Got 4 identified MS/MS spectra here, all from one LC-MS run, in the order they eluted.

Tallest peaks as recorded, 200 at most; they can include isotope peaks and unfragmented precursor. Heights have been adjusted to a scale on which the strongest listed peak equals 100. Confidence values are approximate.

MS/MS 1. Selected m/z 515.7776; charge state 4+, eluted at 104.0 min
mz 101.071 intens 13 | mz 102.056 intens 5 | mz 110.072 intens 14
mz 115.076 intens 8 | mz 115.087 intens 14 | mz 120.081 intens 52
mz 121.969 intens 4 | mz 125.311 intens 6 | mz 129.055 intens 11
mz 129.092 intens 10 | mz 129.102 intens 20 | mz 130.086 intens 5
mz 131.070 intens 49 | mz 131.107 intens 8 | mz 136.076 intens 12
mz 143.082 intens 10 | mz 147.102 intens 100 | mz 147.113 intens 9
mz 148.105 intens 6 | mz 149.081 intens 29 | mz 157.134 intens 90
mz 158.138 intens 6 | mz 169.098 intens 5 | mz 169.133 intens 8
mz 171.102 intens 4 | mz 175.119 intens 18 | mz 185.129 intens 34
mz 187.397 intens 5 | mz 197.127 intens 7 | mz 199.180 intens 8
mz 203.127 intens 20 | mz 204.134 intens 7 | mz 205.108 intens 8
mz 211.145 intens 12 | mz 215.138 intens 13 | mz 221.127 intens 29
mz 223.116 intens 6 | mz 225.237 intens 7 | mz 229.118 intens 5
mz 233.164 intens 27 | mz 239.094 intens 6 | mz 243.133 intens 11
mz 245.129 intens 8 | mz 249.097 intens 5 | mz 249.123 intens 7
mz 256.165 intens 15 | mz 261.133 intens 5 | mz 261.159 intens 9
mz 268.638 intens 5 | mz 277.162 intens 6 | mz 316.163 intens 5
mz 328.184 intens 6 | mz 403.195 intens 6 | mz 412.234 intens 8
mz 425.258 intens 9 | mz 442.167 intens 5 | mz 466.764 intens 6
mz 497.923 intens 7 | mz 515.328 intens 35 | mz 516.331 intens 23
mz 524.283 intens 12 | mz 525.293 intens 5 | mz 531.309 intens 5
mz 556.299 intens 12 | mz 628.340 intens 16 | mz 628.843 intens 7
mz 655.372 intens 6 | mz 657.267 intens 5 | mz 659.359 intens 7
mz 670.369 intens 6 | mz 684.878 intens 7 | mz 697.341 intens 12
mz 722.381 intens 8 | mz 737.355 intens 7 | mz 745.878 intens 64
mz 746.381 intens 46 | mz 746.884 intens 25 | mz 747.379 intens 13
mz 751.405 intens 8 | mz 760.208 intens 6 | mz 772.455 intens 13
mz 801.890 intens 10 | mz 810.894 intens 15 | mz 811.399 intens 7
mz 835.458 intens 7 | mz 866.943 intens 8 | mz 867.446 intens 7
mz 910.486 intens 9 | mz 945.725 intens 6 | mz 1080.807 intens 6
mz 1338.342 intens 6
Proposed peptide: ALAALEPPRDDSPAVMHLR at M+1
Posterior probability: 99%
Peak labels: 157.13 (a2+), 745.88 (y13++), 746.38 (y13++ iso1), 185.13 (b2+), 746.88 (y13++ iso2), 175.12 (y1+), 256.17 (b3+), 110.07 (H immonium), 747.38 (y13++ iso3), 556.30 (y4+), 697.34 (y12++), 801.89 (y14-NH3++), 425.26 (y3+), 910.49 (y8+), 866.94 (y15++), 412.23 (y7++), 867.45 (y15++ iso1), 737.36 (y13-NH3++), 158.14 (a2+ iso1), 655.37 (y5+), 328.18 (y5++), 102.06 (E immonium)

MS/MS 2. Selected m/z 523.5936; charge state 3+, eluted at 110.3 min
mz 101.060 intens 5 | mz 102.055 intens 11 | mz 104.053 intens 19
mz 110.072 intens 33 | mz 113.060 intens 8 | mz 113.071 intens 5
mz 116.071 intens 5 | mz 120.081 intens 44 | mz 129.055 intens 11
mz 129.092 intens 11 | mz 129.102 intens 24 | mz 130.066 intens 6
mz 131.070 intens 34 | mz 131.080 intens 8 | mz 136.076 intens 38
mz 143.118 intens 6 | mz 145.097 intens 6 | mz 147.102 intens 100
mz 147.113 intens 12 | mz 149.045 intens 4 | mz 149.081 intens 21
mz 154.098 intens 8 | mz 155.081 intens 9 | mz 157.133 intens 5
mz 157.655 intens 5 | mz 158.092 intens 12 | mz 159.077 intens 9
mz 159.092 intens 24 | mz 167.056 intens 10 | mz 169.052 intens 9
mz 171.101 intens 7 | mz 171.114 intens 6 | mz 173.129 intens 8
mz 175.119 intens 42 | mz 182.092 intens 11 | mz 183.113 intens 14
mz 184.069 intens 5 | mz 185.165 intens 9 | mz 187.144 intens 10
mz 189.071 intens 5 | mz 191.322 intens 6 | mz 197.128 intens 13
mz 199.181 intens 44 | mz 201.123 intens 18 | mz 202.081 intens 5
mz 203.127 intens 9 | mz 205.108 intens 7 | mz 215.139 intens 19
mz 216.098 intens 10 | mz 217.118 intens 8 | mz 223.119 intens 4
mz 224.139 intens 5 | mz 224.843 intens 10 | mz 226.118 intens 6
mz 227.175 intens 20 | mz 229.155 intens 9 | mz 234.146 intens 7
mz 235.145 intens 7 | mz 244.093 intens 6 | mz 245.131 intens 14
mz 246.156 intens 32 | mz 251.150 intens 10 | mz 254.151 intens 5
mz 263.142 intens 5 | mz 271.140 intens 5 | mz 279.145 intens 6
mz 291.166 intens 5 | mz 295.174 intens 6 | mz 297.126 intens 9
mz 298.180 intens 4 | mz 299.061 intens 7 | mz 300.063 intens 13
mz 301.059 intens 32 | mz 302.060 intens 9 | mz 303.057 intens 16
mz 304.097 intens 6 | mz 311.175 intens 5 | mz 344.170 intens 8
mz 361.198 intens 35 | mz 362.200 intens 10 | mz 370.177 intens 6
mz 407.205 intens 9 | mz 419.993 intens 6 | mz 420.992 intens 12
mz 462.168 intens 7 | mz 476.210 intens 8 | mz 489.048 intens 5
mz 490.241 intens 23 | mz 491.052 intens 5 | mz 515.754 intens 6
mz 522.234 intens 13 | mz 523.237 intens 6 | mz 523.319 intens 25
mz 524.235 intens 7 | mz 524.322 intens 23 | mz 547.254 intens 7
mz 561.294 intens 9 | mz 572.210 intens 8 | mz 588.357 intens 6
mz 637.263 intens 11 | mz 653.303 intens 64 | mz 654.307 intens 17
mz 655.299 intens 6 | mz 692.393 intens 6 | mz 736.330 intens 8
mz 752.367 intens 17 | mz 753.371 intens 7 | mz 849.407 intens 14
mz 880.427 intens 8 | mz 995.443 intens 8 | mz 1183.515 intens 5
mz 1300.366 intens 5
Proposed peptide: LISAGMDGAVYEWR at M+1
Posterior probability: 99%
Peak labels: 653.30 (y4+), 199.18 (a2+), 175.12 (y1+), 136.08 (Y immonium), 361.20 (y2+), 159.09 (W immonium), 490.24 (y3+), 227.18 (b2+), 104.05 (M immonium), 654.31 (y4+ iso1), 752.37 (y5+), 158.09 (y1-NH3+), 102.06 (E immonium), 216.10 (internal SAG), 362.20 (y2+ iso1), 880.43 (y7+), 995.44 (y8+), 344.17 (y2-NH3+), 753.37 (y5+ iso1), 244.09 (internal DGA), 304.10 (internal GMD), 1183.52 (y10+)

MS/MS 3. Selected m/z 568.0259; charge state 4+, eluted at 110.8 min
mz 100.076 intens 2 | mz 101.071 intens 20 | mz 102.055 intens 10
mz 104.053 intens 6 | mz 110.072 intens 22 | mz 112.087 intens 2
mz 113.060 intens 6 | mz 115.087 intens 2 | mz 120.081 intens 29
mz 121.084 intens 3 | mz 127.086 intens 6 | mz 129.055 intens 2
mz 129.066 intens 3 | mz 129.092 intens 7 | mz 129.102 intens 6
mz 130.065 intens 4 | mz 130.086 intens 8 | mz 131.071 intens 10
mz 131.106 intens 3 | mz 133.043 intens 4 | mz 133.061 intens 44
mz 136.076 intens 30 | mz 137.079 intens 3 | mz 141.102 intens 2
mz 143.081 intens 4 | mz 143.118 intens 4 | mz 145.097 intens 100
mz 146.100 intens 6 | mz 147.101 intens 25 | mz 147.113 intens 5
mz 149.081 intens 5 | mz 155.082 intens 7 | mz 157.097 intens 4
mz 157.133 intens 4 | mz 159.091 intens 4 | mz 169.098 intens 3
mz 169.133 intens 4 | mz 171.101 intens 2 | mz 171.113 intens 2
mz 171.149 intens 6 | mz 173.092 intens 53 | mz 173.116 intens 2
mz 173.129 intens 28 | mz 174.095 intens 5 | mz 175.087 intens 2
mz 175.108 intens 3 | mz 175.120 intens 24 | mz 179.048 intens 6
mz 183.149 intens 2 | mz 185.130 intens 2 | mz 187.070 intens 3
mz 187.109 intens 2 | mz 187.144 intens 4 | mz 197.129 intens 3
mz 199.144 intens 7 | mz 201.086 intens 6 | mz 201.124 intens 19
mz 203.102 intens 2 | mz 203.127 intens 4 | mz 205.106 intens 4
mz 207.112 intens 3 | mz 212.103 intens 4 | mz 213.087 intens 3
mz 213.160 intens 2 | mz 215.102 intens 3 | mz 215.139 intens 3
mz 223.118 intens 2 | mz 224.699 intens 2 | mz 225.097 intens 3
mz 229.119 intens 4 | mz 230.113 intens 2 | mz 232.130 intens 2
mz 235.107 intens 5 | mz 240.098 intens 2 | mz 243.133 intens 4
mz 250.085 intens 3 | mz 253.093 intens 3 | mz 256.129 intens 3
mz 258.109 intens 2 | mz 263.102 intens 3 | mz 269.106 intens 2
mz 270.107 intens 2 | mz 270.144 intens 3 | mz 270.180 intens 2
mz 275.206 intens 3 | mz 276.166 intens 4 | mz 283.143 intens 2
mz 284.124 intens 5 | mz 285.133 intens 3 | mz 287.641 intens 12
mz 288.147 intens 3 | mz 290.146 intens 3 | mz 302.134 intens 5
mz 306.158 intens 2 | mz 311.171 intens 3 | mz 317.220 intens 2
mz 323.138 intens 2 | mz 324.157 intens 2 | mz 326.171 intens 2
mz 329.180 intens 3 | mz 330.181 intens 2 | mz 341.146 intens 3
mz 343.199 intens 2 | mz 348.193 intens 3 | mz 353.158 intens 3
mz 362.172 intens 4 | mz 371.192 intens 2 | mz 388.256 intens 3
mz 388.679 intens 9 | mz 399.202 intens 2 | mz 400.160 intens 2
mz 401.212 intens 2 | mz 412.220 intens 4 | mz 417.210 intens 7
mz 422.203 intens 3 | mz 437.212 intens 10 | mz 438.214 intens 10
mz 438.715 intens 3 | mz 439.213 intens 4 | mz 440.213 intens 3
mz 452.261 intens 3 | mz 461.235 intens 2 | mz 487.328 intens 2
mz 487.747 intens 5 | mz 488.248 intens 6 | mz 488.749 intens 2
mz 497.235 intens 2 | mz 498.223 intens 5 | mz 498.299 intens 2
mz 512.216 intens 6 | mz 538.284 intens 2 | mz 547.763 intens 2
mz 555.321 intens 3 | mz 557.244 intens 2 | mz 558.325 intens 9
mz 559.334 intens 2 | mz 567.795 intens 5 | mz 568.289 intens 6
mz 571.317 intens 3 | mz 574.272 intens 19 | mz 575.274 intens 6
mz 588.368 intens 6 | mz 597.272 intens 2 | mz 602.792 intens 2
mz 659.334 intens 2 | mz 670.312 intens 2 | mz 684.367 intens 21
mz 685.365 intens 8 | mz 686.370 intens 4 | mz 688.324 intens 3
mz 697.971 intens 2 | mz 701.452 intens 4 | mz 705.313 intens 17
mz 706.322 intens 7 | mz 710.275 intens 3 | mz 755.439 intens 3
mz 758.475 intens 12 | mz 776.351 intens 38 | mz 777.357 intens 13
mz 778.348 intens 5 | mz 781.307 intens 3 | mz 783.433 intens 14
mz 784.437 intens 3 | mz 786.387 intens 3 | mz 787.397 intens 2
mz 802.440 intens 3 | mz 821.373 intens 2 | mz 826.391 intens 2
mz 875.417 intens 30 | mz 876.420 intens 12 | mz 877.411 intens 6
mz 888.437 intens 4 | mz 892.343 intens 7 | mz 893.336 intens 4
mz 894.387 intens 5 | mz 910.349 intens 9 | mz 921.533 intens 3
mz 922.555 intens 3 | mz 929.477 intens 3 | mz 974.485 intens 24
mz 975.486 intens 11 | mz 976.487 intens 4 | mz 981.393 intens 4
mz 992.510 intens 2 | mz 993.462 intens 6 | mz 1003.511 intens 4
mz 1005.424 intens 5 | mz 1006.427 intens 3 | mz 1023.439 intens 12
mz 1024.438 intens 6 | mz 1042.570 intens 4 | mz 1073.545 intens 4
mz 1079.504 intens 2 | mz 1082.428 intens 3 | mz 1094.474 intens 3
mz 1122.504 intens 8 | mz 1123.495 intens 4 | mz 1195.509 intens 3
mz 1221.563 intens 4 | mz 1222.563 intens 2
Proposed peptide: TAEATSHDGPDLVVVAMHFDR at M+1
Posterior probability: 99%
Peak labels: 145.10 (a2+), 173.09 (b2+), 776.35 (y6+), 875.42 (y7+), 120.08 (F immonium), 175.12 (y1+), 974.49 (y8+), 110.07 (H immonium), 574.27 (y4+), 201.12 (internal DL-CO), 705.31 (y5+), 777.36 (y6+ iso1), 876.42 (y7+ iso1), 287.64 (y4++), 975.49 (y8+ iso1), 438.21 (y7++), 437.21 (y3+), 102.06 (E immonium), 388.68 (y6++), 706.32 (y5+ iso1), 199.14 (internal VV), 155.08 (b2-H2O+), 104.05 (M immonium), 171.15 (internal VV-CO), 201.09 (internal AE), 575.27 (y4+ iso1), 146.10 (a2+ iso1), 488.25 (y8++ iso1), 174.10 (b2+ iso1), 284.12 (b3-H2O+), 302.13 (b3+), 487.75 (y8++), 235.11 (internal FD-CO), 143.12 (internal VA-CO), 1073.55 (y9+), 976.49 (y8+ iso2), 439.21 (internal VAMH), 229.12 (internal DL), 353.16 (y5++), 1082.43 (b11+), 438.72 (y7++ iso1), 213.09 (internal PD), 263.10 (internal FD), 225.10 (internal SH), 1195.51 (b12+), 688.32 (b14-H2O++), 285.13 (internal HF), 290.15 (y2+), 253.09 (internal HD), 121.08 (F immonium iso1), 112.09 (R-NH3 immonium), 171.11 (internal VA), 269.11 (internal MH), 270.11 (internal DGP), 213.16 (internal LV), 557.24 (y4-NH3+), 270.18 (internal VVA), 400.16 (internal HFD), 488.75 (y8++ iso2), 326.17 (internal PDL)

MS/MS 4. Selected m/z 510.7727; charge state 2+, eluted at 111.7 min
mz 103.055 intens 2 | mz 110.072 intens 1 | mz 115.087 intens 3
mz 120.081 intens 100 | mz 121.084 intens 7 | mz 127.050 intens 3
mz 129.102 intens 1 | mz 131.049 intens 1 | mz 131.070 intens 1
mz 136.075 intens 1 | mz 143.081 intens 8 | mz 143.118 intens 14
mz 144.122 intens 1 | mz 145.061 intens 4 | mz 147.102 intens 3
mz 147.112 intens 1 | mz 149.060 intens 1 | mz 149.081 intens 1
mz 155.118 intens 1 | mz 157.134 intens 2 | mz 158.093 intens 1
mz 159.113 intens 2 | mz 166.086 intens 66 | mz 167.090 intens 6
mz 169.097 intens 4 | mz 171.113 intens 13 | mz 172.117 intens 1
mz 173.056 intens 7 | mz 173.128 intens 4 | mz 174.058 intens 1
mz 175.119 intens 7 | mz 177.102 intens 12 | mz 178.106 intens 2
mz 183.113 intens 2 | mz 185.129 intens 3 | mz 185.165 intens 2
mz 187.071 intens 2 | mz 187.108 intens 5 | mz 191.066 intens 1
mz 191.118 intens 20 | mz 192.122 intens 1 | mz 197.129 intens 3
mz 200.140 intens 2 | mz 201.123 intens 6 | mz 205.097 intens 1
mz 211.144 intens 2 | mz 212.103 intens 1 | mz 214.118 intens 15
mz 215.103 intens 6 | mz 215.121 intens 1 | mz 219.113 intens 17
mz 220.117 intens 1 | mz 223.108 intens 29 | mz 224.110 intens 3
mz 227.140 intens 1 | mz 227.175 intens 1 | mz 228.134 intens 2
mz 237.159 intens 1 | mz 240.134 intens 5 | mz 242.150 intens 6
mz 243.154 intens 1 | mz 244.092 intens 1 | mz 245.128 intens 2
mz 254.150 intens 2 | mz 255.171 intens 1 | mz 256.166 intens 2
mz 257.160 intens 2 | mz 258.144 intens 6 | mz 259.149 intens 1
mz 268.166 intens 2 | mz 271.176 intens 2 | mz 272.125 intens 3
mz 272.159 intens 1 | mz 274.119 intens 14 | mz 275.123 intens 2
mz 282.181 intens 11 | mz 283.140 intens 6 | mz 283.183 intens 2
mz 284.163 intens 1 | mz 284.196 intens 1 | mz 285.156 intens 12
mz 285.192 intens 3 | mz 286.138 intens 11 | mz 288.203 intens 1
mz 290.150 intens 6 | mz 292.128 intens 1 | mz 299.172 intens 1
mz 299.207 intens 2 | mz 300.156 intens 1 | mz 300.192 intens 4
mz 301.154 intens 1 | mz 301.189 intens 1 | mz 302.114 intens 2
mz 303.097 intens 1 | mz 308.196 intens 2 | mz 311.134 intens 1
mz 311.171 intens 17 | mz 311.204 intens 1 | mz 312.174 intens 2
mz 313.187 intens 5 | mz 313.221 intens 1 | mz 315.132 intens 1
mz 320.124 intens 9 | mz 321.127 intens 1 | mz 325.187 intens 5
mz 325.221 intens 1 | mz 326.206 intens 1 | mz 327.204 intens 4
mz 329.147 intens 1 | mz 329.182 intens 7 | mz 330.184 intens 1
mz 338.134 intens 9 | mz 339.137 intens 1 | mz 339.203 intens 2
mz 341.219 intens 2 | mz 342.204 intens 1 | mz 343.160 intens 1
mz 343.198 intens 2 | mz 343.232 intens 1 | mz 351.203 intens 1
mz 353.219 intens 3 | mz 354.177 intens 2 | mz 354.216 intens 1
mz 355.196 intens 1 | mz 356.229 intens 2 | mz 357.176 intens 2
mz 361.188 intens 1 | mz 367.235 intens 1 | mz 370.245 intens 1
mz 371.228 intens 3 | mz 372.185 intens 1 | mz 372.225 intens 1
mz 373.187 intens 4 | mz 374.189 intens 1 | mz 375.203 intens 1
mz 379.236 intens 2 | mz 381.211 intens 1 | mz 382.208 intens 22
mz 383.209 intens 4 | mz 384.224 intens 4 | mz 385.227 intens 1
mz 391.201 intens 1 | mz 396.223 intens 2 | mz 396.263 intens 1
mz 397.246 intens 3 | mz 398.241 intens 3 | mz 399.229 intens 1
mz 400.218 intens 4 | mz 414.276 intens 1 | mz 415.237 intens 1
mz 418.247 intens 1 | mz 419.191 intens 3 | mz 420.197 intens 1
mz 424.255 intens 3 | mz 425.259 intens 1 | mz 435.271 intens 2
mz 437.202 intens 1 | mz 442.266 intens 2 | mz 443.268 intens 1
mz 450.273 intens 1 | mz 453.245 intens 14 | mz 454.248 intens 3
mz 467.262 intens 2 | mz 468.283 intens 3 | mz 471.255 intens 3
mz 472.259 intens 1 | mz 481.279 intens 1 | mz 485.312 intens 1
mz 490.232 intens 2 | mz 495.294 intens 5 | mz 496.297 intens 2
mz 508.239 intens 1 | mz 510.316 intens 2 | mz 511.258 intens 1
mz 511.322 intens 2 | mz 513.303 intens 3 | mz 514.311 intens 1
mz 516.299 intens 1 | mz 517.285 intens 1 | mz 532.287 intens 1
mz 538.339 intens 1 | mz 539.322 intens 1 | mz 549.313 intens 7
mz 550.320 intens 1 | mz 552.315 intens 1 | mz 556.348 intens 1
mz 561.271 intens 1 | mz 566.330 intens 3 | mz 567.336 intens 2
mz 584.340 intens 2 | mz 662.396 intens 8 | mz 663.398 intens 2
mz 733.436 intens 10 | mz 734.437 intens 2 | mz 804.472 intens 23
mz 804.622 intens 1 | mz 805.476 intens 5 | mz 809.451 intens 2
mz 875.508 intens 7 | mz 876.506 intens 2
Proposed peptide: LSVAAAAVDGF
Posterior probability: 99%
Peak labels: 120.08 (F immonium), 166.09 (y1+), 223.11 (y2+), 214.12 (internal AAA), 285.16 (internal AAAA), 286.14 (internal AVD), 282.18 (b3-H2O+), 338.13 (y3+), 320.12 (y3-H2O+), 121.08 (F immonium iso1), 329.18 (internal SVAA), 242.15 (internal VAA), 201.12 (b2+), 167.09 (y1+ iso1), 258.14 (internal SVA), 313.19 (internal VAAA), 240.13 (internal SVA-H2O), 495.29 (b6-H2O+), 300.19 (b3+), 173.13 (a2+), 566.33 (b7-H2O+), 424.26 (b5-H2O+), 419.19 (y4-H2O+), 272.13 (internal VDG), 513.30 (b6+), 371.23 (b4+), 224.11 (y2+ iso1), 353.22 (b4-H2O+), 183.11 (b2-H2O+), 442.27 (b5+), 567.34 (b7-H2O+ iso1), 357.18 (internal AAVD), 584.34 (b7+), 490.23 (y5-H2O+), 283.18 (b3-H2O+ iso1), 496.30 (b6-H2O+ iso1), 321.13 (y3-H2O+ iso1), 343.16 (internal AVDG), 205.10 (y2-H2O+), 437.20 (y4+), 330.18 (internal SVAA iso1), 508.24 (y5+), 339.14 (y3+ iso1), 425.26 (b5-H2O+ iso1), 443.27 (b5+ iso1), 343.23 (a4+), 215.12 (internal AAA iso1), 561.27 (y6-H2O+), 243.15 (internal VAA iso1), 420.20 (y4-H2O+ iso1), 556.35 (a7+), 259.15 (internal SVA iso1), 514.31 (b6+ iso1)

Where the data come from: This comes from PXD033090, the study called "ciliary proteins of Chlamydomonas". The sample was obtained from Chlamydomonas reinhardtii. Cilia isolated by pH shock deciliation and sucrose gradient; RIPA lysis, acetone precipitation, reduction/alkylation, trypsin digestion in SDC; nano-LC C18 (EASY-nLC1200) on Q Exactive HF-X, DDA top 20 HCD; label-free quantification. Conditions of this sample: strain: 21gr (CC-1690, mt+); genotype: wild type; material: cilia. The digestion used trypsin. Peptides were fragmented with HCD.